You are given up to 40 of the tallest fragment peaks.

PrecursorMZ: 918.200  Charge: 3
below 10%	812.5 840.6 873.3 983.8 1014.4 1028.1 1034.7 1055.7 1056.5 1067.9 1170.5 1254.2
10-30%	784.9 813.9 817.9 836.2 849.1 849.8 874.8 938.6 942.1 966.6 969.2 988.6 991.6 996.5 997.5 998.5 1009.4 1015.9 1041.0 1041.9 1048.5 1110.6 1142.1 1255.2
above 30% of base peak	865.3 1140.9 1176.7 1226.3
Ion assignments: 1056.5 is y11 | 1255.2 is y26++ | 812.5 is b8 | 849.1 is b17++ | 1140.9 is b23++ | 1254.2 is b26++ +AVG | 813.9 is y17++ or b16++
Candidates, best first:
  DKVTPASISKVVSSLLAKPASTVAVGNL	90%
Chemical formula: C122H214N32O39; Monoisotopic mass: 2751.5746 Da; Bond coverage: 5 of 27

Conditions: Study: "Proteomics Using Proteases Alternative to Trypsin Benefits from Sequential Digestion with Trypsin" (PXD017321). Taxonomy: Schizosaccharomyces pombe OY26. Sample conditions: strain: oy26; material: whole cell lysate; extract: in-gel digest with AspN. For digestion, Asp-N was used. Instrument and fragmentation method: LTQ Orbitrap Elite, CID. MS2 resolution: low (0.5 m/z tolerance).